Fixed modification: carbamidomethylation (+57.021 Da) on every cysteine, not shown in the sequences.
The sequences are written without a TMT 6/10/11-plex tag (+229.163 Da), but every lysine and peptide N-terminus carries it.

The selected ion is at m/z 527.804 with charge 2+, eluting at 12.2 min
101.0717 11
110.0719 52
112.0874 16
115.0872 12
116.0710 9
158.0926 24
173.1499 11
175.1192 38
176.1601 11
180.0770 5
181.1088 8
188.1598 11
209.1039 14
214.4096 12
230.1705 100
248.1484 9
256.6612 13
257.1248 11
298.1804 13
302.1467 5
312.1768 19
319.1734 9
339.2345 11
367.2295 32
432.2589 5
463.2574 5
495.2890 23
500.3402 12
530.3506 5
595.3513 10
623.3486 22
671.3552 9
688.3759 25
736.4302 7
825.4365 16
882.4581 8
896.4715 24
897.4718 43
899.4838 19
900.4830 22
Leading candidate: HQQISGR, firm, 99%
Formula: C41[13C]4H76N15[15N]O13
Theoretical neutral mass: 1053.5882 Da
Share of listed intensity explained: 56%
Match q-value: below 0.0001
Residues the ladder does not order: S5-G6
Explained peaks: intact tag = 230.17; imm. H = 110.07; y1 = 175.12; b1 = 367.23; y6 = 688.38; y1-17 = 158.09; b2 = 495.29; b3 = 623.35; imm. R-17 = 112.09; a1 = 339.23; imm. Q = 101.07; a3 = 595.35; y3 = 319.17; y6-17 = 671.36; b4 = 736.43; y4 = 432.26; y3-17 = 302.15

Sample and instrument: Organism(s): Mus musculus. Conditions of this sample: material: skeletal muscle. The proteins were cleaved with trypsin. MS/MS acquired on Q Exactive HF.